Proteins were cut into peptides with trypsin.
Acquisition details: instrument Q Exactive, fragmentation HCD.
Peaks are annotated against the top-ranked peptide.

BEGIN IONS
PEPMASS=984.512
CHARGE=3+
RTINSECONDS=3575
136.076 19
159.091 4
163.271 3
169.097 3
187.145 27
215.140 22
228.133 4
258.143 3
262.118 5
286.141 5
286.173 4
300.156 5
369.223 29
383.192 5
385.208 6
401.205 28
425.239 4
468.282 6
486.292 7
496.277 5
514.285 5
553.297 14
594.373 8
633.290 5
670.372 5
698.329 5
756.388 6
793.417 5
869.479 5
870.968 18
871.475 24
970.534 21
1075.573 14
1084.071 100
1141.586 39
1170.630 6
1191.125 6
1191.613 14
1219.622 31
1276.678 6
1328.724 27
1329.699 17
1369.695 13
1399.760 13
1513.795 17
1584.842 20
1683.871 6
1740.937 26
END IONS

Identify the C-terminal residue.
Arginine (R)

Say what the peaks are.
y3 +PPR 369.223, y5 +PK 594.373, y8 +SST 869.479, y9 +T 970.534, y11 +TV 1170.630, y13 +GT 1328.724, y14 +A 1399.760, y15 +N 1513.795, y16 +A 1584.842, y17 +V 1683.871, y18 +G 1740.937, y18^2 870.968, y22^2 1084.071, y23^2 +D 1141.586, y24^2 +V 1191.125, y25^2 +G 1219.622, b2 +TL 215.140, b3 +A 286.173, b4 +D 401.205, b5 +L 514.285, b7 +GV 670.372, y22-NH3^2 1075.573, b4-H2O 383.192, b5-H2O 496.277, b6-H2O 553.297, a2 187.145, a5 486.292, internal GVA 228.133, internal TVG 258.143, internal DLG 286.141, internal LAD 300.156, internal DLGV 385.208, y18^2 M+1 871.475

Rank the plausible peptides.
1. TLADLGVDPETVGVANAGTTVTSSTPKPPR	99%

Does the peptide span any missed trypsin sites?
No missed cleavages.